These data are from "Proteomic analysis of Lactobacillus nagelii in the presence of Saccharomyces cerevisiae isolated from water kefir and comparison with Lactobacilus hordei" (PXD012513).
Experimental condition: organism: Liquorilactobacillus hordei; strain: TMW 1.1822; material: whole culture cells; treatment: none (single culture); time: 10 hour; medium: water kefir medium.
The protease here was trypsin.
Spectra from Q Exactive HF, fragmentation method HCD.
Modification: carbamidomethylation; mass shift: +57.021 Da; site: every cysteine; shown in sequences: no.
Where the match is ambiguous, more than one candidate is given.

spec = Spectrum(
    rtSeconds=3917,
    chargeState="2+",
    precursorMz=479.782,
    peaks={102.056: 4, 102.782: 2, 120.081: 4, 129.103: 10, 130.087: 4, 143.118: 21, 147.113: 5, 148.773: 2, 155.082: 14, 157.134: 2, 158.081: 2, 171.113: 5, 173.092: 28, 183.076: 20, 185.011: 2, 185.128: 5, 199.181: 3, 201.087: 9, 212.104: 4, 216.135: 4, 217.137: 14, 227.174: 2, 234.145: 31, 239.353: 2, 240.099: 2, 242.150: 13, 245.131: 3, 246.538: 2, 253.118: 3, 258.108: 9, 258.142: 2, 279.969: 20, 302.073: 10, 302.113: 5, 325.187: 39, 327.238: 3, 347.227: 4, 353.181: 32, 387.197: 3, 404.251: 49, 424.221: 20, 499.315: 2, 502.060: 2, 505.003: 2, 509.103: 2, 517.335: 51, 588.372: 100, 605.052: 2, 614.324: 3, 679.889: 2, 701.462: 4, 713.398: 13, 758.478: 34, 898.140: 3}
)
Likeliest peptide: EAGLALGLSK, probability 0.99
Modified residues: none; Calculated monoisotopic mass: 957.5495 Da; Bond coverage: 8 of 9; From protein: Phosphate transport system permease protein PstA (BSQ49_08570, A0A3S6QQF5); Position in protein: 165-174; Taxon: Liquorilactobacillus hordei; Stretches of unproven order: E1-A2
Explained peaks: 147.113 [y1] | 234.145 [y2] | 347.227 [y3] | 404.251 [y4] | 517.335 [y5] | 588.372 [y6] | 701.462 [y7] | 758.478 [y8] | 201.087 [b2] | 258.108 [b3] | 129.103 [y1-H2O] | 130.087 [y1-NH3] | 216.135 [y2-H2O] | 183.076 [b2-H2O] | 240.099 [b3-H2O] | 353.181 [b4-H2O] | 424.221 [b5-H2O] | 102.056 [a1] | 173.092 [a2] | 143.118 [GL-CO internal] | 157.134 [LA-CO internal] | 171.113 [GL internal] | 185.128 [LA internal] | 242.150 [AGL internal]